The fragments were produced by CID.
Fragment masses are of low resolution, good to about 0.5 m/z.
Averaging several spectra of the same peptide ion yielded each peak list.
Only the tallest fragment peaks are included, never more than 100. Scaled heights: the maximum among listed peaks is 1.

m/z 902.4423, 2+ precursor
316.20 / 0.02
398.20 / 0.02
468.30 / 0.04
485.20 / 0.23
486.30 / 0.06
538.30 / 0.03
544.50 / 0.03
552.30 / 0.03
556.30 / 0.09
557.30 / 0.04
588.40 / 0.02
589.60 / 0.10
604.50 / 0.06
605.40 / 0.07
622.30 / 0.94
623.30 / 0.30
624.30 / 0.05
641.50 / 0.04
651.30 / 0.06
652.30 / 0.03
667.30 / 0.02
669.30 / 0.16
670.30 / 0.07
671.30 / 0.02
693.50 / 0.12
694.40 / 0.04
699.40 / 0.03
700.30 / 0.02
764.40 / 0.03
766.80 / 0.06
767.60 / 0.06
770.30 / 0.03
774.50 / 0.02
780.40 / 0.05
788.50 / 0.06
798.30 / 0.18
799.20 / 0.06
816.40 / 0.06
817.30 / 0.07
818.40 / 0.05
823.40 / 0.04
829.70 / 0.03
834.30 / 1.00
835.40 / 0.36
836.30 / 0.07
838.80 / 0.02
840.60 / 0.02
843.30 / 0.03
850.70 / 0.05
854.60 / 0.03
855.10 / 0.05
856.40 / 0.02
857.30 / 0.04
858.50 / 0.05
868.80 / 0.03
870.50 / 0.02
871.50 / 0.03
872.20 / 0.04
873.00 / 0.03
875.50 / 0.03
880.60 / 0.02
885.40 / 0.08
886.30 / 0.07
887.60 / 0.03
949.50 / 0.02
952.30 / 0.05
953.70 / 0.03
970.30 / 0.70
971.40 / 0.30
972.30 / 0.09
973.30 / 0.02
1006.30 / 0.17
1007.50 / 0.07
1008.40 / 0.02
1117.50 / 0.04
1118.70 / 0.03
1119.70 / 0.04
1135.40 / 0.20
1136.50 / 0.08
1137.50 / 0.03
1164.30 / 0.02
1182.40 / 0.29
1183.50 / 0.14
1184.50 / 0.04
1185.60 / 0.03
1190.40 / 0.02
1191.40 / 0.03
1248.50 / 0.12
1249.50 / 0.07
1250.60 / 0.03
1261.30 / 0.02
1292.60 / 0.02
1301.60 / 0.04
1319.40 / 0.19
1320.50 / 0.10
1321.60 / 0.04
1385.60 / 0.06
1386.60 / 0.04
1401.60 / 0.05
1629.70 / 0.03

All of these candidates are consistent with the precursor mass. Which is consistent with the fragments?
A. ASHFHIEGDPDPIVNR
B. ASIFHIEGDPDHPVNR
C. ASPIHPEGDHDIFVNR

Candidate B.

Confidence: 99%
Assignments: 485.20 (y4), 486.30 (y4 isotope), 556.30 (b5), 557.30 (b5 isotope), 622.30 (y5), 623.30 (y5 isotope), 651.30 (b6-H2O), 652.30 (b6-H2O isotope), 669.30 (b6), 670.30 (b6 isotope), 693.50 (y12++), 766.80 (y13++), 770.30 (a7), 798.30 (b7), 799.20 (b7 isotope), 816.40 (y7-H2O), 817.30 (y7-NH3), 834.30 (y7), 835.40 (y7 isotope), 952.30 (b9-H2O), 970.30 (b9), 971.40 (b9 isotope), 1006.30 (y9), 1135.40 (y10), 1136.50 (y10 isotope), 1182.40 (b11), 1183.50 (b11 isotope), 1248.50 (y11), 1249.50 (y11 isotope), 1319.40 (b12), 1320.50 (b12 isotope), 1385.60 (y12), 1386.60 (y12 isotope), 1629.70 (b15)